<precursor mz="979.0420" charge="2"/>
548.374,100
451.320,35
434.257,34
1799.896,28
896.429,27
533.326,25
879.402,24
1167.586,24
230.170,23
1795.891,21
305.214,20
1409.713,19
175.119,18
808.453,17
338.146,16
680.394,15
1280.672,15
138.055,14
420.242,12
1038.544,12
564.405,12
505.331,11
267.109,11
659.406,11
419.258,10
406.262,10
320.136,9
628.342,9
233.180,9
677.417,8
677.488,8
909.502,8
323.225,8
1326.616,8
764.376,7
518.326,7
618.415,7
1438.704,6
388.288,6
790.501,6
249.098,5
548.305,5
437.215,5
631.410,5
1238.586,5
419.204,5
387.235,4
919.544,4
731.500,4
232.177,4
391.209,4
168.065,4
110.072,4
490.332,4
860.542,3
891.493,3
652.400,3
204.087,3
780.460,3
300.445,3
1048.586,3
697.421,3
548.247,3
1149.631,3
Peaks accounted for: y1 (451.320), y2 (548.374), y3 (677.417), y4 (790.501), y5 (919.544), y6 (1048.586), y7 (1149.631), b1 (434.257), b2 (533.326), b3 (680.394), b4 (808.453), b5 (909.502), b6 (1038.544), b7 (1167.586), b8 (1280.672), b9 (1409.713), y3-H2O (659.406), b5-H2O (891.493), a1 (406.262), a2 (505.331), a3 (652.400), a4 (780.460), tag ion (305.214)
Proposed peptide: (tmtpro)-EVFQTEELEPK(tmtpro)
Probability correct: 0.99
Modifications: a TMTpro tag on the N-terminus and a TMTpro tag on K11; Precursor mass error: -0.3 ppm; Matched intensity: 51%; Bond coverage: 10 of 10; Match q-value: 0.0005; Taxon: Homo sapiens; Neutral mass: 1956.069 Da; Residues whose order the peaks leave open: none

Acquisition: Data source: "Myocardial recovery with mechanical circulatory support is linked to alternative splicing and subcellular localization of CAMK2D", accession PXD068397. In terms of species, the sample is from Homo sapiens. Cleavage enzyme: trypsin. Note that the instrument was Q Exactive HF-X. Fragments with a clear isotope pattern were recalculated as singly charged ions.